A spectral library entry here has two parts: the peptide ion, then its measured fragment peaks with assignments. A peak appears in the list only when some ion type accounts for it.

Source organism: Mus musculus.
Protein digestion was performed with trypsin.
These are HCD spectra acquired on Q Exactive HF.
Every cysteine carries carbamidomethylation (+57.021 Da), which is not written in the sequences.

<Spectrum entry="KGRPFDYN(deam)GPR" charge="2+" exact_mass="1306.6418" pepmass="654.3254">
<mz>120.080 136.075 158.091 175.118 255.143 272.170 312.165 329.192 342.224 360.153 426.206 444.216 607.280 645.818 684.344 701.371 962.428 966.424 979.460 1036.477</mz>
<intensity>62 16 36 169 41 37 129 999 162 15 36 39 209 75 51 251 45 107 418 16</intensity>
<annotation>"immonium F" "immonium Y" "y1-17" "y1" "y2-17" "y2" "y3-17" "y3" "b3" "internal PFD" "y4-18" "y4" "y5" "prec-17(2+)" "b6-17" "b6" "b8-17" "y8" "b8" "b9"</annotation>
</Spectrum>
Match probability: 0.99

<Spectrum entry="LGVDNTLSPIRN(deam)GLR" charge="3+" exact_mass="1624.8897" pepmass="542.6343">
<mz>143.118 158.092 171.112 175.118 345.223 457.263 513.806 621.351 678.861 756.906 809.462 896.492</mz>
<intensity>247 190 330 999 946 173 180 535 607 650 180 201</intensity>
<annotation>"a2" "y1-17" "b2" "y1" "y3" "y8(2+)" "y9(2+)" "y11(2+)" "y12(2+)" "y14(2+)" "y7-17" "y8-17"</annotation>
</Spectrum>
Match probability: 0.98

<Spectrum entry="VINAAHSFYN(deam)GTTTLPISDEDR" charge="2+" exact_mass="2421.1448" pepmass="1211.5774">
<mz>175.119 185.164 209.103 327.201 398.240 419.187 469.274 578.338 606.338 621.245 665.369 675.359 693.364 822.429 831.380 840.432 944.471 1118.526 1202.565 1304.630 1402.612 1419.661 1573.763 1582.715 1729.772 1816.798 1953.878</mz>
<intensity>501 61 90 238 206 383 196 244 398 236 74 77 203 107 778 91 105 333 104 999 68 387 81 411 112 348 126</intensity>
<annotation>"y1" "a2" "internal AH" "b3" "b4" "y3" "b5" "a6" "b6" "y5" "a7" "b7-18" "b7" "b8-18" "y7" "b8" "y8" "b10" "prec-18(2+)" "y12" "y13-17" "y13" "b15-18" "y14" "y15" "y16" "y17"</annotation>
</Spectrum>
Match probability: 0.99

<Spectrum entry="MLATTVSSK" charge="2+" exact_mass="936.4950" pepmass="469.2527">
<mz>129.102 130.086 147.112 217.136 234.144 245.131 321.176 420.244 521.291 622.340 675.364 693.376 806.455</mz>
<intensity>252 120 177 999 121 158 256 81 89 135 68 390 103</intensity>
<annotation>"y1-18" "y1-17" "y1" "a2" "y2" "b2" "y3" "y4" "y5" "y6" "y7-18" "y7" "y8"</annotation>
</Spectrum>
Match probability: 0.99